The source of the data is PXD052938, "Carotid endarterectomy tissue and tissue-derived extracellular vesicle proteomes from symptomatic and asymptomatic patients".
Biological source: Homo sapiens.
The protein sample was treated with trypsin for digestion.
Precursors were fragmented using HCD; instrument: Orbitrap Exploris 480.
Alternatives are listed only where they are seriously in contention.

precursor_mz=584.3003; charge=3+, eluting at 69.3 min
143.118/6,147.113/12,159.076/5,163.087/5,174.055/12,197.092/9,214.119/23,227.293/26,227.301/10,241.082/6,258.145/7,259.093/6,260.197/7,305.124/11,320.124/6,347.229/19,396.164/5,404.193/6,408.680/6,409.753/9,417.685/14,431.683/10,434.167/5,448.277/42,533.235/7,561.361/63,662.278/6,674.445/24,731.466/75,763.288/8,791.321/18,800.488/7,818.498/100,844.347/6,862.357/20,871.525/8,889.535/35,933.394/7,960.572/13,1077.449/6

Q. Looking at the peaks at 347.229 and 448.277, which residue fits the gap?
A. The gap equals 101.048 and corresponds to threonine (T), which has a residue mass of 101.048.

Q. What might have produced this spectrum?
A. VNW[+3.9949]EEEAASGLLTSLK, probability 90%

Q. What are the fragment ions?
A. 147.113 is y1 | 159.076 is internal AS | 197.092 is b2-NH3 | 214.119 is b2 | 241.082 is internal EE-H2O | 258.145 is internal SGL | 259.093 is internal EE | 260.197 is y2 | 305.124 is internal NW[+3.9949] | 320.124 is internal W[+3.9949]E | 347.229 is y3 | 404.193 is b3 | 409.753 is y8++ | 434.167 is internal NW[+3.9949]E | 448.277 is y4 | 533.235 is b4 | 561.361 is y5 | 662.278 is b5 | 674.445 is y6 | 731.466 is y7 | 791.321 is b6 | 800.488 is y8-H2O | 818.498 is y8 | 844.347 is b7-H2O | 862.357 is b7 | 871.525 is y9-H2O | 889.535 is y9 | 933.394 is b8 | 960.572 is y10 | 1077.449 is b10

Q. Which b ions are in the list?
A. b2, b3, b4, b5, b6, b7, b8 and b10.

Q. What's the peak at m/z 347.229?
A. The peak at m/z 347.229 is assigned to y3, which represents the last 3 residues (SLK), charge 1+.

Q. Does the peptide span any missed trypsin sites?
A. None present.